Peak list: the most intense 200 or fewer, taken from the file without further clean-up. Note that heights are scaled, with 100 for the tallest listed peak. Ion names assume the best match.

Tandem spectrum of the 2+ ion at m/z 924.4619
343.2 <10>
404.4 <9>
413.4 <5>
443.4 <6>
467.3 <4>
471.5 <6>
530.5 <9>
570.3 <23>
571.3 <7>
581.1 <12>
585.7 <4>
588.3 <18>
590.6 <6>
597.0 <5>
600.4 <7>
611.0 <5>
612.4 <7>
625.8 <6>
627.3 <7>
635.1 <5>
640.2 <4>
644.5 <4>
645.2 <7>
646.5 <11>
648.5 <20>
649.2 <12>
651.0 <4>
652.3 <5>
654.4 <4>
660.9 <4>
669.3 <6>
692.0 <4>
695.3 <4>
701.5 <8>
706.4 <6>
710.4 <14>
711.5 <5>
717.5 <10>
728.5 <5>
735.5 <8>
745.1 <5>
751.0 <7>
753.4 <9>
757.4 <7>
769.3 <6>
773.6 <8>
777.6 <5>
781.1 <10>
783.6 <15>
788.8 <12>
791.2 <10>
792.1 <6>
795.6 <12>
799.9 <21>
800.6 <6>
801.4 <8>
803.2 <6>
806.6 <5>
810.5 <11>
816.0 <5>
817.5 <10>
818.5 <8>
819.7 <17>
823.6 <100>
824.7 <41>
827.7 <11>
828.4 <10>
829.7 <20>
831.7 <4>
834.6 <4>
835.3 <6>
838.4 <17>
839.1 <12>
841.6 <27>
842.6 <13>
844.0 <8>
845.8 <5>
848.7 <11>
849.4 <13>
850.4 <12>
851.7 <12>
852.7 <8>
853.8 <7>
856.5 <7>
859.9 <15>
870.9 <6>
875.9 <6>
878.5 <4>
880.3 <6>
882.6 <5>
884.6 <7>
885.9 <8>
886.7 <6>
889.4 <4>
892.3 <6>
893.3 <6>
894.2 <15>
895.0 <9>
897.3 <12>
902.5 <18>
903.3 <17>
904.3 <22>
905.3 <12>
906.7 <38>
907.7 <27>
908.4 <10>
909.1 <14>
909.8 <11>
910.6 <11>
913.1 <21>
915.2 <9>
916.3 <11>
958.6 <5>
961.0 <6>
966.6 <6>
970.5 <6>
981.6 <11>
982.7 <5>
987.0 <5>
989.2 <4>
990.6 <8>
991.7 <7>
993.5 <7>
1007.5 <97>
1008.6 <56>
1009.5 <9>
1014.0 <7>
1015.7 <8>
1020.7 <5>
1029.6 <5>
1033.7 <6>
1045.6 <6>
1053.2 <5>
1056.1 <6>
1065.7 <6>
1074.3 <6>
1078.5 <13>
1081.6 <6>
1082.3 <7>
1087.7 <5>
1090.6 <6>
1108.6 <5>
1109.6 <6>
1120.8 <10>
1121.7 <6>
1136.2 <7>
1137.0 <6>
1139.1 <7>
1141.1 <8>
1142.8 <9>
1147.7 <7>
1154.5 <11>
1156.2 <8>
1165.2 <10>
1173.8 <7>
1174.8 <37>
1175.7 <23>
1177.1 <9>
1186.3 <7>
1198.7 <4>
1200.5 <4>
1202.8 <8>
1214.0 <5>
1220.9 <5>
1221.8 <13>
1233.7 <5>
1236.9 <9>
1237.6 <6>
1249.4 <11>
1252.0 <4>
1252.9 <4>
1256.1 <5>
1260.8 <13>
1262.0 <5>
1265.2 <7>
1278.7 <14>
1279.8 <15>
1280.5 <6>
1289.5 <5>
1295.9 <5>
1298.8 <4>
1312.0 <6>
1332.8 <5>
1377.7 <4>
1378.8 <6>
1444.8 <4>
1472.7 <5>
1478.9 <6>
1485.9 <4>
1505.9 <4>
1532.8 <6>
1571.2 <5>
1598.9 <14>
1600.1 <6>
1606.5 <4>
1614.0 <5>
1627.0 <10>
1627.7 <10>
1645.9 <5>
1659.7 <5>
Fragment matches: [(404.4, "y4"), (648.5, "y6"), (735.5, "y7"), (849.4, "y8"), (1007.5, "y10"), (1120.8, "y11"), (1221.8, "y12"), (1278.7, "y13"), (1377.7, "y14"), (1505.9, "y15"), (753.4, "y15++"), (343.2, "b3"), (570.3, "b5"), (627.3, "b6"), (728.5, "b7"), (841.6, "b8"), (1444.8, "b14"), (717.5, "y7-H2O"), (902.5, "y9-H2O"), (710.4, "b7-H2O"), (823.6, "b8-H2O"), (981.6, "b10-H2O"), (1627.0, "b16-H2O"), (443.4, "a4"), (571.3, "b5 isotope"), (824.7, "b8-H2O isotope"), (842.6, "b8 isotope"), (982.7, "b10-H2O isotope"), (1008.6, "y10 isotope"), (1121.7, "y11 isotope")]
Possible sequences:
1. [+43.0058]-EVAQVGTISANSDESIGK [0.85]
2. other [0.15]
Modified residues: carbamylation on the N-terminus; Molecular formula: C75H126N22O32; Precursor mass error: +9.9 ppm; Matched intensity: 29%; Cleavages seen: 10 of 17; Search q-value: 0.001; Source protein: Chaperonin GroEL (groEL, A0A1E7YW66); Residues: 143-160; Precursor neutral mass: 1846.909 Da; Order not shown by the fragments: E1-A3, S9-A10, D13-E14, S15-K18

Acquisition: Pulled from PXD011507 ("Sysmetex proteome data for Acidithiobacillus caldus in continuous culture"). The sample was sourced from Acidithiobacillus caldus. Recorded for this sample: strain: DSM 8584; genome: GCF_000175575.2; setting: axenic continuous culture, 38 °C; medium: Mackintosh basal salt medium with 5 mM potassium tetrathionate, pH 2.0. Proteins were digested with trypsin. Acquisition details: instrument LTQ Orbitrap Elite, fragmentation CID. Expect fragment mass errors of up to 0.5 m/z.